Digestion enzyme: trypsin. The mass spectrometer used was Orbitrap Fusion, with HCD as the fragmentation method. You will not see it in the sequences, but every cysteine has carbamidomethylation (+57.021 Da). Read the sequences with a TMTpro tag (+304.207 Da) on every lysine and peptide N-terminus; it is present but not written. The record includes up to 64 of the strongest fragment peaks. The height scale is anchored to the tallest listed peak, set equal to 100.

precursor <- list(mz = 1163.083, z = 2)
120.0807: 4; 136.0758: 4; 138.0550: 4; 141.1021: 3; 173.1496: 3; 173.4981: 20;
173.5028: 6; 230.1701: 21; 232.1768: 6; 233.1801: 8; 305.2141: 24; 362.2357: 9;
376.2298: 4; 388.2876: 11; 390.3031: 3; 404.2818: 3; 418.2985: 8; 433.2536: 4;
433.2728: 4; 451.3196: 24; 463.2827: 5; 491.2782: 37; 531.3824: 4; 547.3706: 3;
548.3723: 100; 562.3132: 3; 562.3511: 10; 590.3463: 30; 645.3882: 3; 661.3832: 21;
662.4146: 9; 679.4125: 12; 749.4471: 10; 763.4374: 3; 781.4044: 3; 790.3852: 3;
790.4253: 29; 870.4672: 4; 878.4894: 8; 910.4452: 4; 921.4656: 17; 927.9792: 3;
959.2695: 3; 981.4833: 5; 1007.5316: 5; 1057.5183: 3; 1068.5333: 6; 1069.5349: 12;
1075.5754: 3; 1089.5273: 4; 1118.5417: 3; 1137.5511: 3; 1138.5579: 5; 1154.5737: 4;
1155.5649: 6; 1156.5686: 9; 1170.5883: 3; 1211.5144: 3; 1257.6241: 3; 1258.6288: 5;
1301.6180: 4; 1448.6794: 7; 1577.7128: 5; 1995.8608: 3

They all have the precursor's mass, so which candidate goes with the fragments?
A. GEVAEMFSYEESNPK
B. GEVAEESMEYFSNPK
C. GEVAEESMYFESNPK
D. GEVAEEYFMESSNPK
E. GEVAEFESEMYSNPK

The peptide is GEVAEMFSYEESNPK (A). Series b and y, matched ions: 16 for A, 10 for B, 11 for C, 9 for D and 9 for E.

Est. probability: 99%
Interpreted peaks: 120.08 -> imm(F); 136.08 -> imm(Y); 305.21 -> cleaved tag; 362.24 -> b1; 451.32 -> y1; 463.28 -> a2; 491.28 -> b2; 548.37 -> y2; 562.35 -> a3; 590.35 -> b3; 645.39 -> y3-NH3; 661.38 -> b4; 662.41 -> y3; 749.45 -> y4; 790.43 -> b5; 878.49 -> y5; 921.47 -> b6; 1007.53 -> y6; 1068.53 -> b7; 1137.55 -> b8-H2O; 1154.57 -> precursor-NH3²⁺; 1155.56 -> b8; 1170.59 -> y7; 1257.62 -> y8